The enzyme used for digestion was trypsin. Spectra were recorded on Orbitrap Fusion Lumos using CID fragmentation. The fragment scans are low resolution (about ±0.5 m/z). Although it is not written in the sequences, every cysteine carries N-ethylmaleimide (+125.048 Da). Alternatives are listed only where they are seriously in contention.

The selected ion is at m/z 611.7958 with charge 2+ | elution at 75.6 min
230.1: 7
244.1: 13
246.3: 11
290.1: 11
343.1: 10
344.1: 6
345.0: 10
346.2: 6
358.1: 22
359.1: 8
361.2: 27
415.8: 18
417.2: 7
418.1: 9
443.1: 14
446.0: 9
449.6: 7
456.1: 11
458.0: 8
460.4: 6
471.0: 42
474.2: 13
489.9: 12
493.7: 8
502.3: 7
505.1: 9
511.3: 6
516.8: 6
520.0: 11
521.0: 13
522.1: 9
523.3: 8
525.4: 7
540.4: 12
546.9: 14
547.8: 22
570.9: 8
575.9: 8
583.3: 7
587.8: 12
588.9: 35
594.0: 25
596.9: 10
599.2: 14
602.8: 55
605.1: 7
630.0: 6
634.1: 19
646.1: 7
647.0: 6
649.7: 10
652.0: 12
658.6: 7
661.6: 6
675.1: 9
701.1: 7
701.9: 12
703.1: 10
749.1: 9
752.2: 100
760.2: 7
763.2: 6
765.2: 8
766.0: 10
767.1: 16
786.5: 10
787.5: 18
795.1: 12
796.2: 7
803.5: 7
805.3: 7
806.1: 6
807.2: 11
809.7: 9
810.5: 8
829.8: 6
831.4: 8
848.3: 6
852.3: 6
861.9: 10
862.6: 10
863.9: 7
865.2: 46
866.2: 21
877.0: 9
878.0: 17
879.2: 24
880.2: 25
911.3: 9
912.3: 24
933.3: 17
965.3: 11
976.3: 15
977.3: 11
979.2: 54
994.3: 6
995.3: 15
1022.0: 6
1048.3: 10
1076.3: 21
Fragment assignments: y2 +DR (290.1) | y3 +A (361.2) | y4 +L (474.2) | y5 +D (588.9) | y6 +Y (752.2) | y7 +L (865.2) | y8 +N (979.2) | y9^2+ +W (583.3) | b2 +GW (244.1) | b3 +N (358.1) | b4 +L (471.0) | b5 +Y (634.1) | b6 +D (749.1) | b8 +LA (933.3) | b9 +D (1048.3) | y4-H2O (456.1) | y7-NH3 (848.3) | a4 (443.1) | precursor-H2O^2+ (602.8) | y7 iso1 (866.2)
Possible identities:
* GWNLYDLADR: 99%
Modifications: none
Formula: C55H79N15O17
Mass error: -0.6 ppm
Intensity explained: 39%
Cleavages seen: 9 of 9
Measured neutral mass: 1221.577 Da